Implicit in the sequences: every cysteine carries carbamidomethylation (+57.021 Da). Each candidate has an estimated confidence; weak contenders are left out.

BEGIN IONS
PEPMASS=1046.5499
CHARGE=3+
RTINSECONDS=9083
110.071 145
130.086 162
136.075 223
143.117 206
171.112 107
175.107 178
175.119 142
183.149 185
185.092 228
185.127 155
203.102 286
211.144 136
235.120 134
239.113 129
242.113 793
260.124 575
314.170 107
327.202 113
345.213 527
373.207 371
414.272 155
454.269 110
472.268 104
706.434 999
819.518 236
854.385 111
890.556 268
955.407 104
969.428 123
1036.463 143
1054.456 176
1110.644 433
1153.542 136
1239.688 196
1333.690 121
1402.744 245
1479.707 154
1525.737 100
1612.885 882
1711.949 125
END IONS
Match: (carb)-TGIVMDSGDGVTHIVPIYEGYALPHAILR
Probability: 0.90
Molecular formula: C141H221N37O42S | Theoretical neutral mass: 3136.6016 Da | Intensity explained: 57% | Backbone bonds with an ion: 9 of 28 | From protein: Beta-actin-like protein 2 (ACTBL2, Q562R1) | Position in protein: 150-178 | Measured neutral mass: 3136.628 Da | Order not shown by the fragments: T1-I14, P16-I17, G20-Y21, P24-L28
Labelled peaks: [(110.071, "immonium H"), (136.075, "immonium Y"), (143.117, "int(GI-CO)"), (171.112, "int(GI)"), (175.119, "y1"), (183.149, "int(PI-CO)"), (185.127, "int(AL)"), (211.144, "int(PI)"), (235.120, "int(PH)"), (239.113, "int(TH)"), (345.213, "y6-NH3^2"), (706.434, "y6"), (819.518, "y7"), (890.556, "y8"), (1110.644, "y10"), (1239.688, "y11"), (1402.744, "y12"), (1525.737, "b15"), (1612.885, "y14"), (1711.949, "y15")]

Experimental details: Species: Homo sapiens. Recorded for this sample: material: breast tumour tissue (FFPE) spiked with super-SILAC mix. Method used for fragmentation: HCD.